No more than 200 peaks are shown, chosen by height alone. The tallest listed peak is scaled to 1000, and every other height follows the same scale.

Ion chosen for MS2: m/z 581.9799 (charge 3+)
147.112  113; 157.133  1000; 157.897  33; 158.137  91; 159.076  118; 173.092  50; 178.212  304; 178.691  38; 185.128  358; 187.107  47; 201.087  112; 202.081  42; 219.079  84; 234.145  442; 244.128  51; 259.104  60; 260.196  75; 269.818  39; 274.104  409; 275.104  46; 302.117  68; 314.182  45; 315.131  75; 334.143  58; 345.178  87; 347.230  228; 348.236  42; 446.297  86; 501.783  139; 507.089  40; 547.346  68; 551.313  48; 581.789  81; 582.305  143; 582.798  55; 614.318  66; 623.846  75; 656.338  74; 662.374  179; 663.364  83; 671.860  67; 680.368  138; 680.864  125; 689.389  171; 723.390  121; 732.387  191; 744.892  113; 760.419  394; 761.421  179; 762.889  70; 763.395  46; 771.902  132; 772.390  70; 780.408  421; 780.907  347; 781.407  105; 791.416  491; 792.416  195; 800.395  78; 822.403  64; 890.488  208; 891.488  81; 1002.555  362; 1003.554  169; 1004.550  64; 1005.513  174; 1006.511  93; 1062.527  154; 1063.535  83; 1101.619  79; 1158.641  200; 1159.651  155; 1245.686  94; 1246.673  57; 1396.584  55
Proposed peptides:
1. ALAENSGVK(+114.04)ANEVISK	confident, 99%
Formula: C73H126N22O27
Precursor mass error: +0.9 ppm
Explained intensity: 58%
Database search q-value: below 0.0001
Protein: T-complex protein 1 subunit theta (CCT8, P50990)
Protein positions: 451-466
Species: Homo sapiens
Precursor neutral mass: 1742.918 Da
Residues whose order the peaks leave open: A1-L2, N11-E12
Annotated peaks: 147.112: y1 +K, 234.145: y2 +S, 347.230: y3 +I, 446.297: y4 +V, 689.389: y6 +NE, 760.419: y7 +A, 1002.555: y8 +K(+114.04), 501.783: y8++, 1101.619: y9 +V, 551.313: y9++, 1158.641: y10 +G, 1245.686: y11 +S, 680.368: y12++ +N, 744.892: y13++ +E, 780.408: y14++ +A, 185.128: b2 +AL, 671.860: y12-NH3++, 771.902: y14-NH3++, 157.133: a2, 173.092: AE-CO internal, 201.087: AE internal, 202.081: NS internal, 244.128: SGV internal, 259.104: NSG internal, 314.182: K(+114.04)A internal, 315.131: AEN internal, 158.137: a2 isotope, 348.236: y3 isotope, 680.864: y12++ isotope, 761.421: y7 isotope, 780.907: y14++ isotope, 781.407: y14++ 2nd isotope, 1003.554: y8 isotope, 1004.550: y8 2nd isotope, 1159.651: y10 isotope
Looks chimeric with: TGDVEDSTVLK (2+, m/z 582.29): 159.076: b2, 260.196: y2, 274.104: b3, 547.346: y5, 662.374: y6, 791.416: y7, 1005.513: y9, 1062.527: y10

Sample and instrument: Taxon: Homo sapiens. Conditions of this sample: strain: HEK293T; material: cells; genotype: mysterin RING finger and ATPase mutant (H4014N/K2426A/K2775A) overexpression; extract: K-ε-GG ubiquitin remnant peptide enrichment. enzyme=trypsin. Peptides were fragmented with HCD and the spectra were recorded on Orbitrap Fusion Lumos.